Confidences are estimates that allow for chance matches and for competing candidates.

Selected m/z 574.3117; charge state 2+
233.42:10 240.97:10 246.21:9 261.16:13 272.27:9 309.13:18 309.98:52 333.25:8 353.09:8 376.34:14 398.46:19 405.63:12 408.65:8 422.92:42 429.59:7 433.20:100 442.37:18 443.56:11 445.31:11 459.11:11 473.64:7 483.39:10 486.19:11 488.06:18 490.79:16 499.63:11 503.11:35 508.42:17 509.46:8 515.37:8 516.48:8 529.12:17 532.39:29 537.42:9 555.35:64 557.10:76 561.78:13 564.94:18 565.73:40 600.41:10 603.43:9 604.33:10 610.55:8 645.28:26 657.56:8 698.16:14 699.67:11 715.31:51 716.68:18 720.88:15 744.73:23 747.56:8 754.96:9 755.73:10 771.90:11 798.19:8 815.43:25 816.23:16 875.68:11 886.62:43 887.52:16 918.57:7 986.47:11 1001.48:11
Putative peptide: NFAAVLVGDNK
Estimated confidence: 99%
Modifications: none
Chemical formula: C51H82N14O16
Precursor error: +4.8 ppm
Order not fixed by the main ion series: N1-F2, A4-V5, G8-D9
Peak identities: 261.16 = y2; 333.25 = b3; 376.34 = y3 or a4; 408.65 = y8^2; 433.20 = y4; 486.19 = b5-NH3; 503.11 = b5; 532.39 = y5; 565.73 = prec-H2O^2; 645.28 = y6; 715.31 = b7; 815.43 = y8; 886.62 = y9; 1001.48 = b10

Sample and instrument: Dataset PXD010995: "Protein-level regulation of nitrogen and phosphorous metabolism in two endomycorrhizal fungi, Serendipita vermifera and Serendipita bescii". Sample organism: Serendipita vermifera MAFF 305830. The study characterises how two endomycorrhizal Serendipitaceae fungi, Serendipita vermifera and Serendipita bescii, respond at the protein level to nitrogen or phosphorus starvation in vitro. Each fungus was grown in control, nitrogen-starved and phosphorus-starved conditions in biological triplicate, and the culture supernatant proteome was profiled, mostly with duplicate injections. The sample: method: 2D LC-MS/MS, LTQ Orbitrap. Protein digestion was performed with trypsin. Low-resolution MS/MS; allow 0.5 m/z on fragment masses.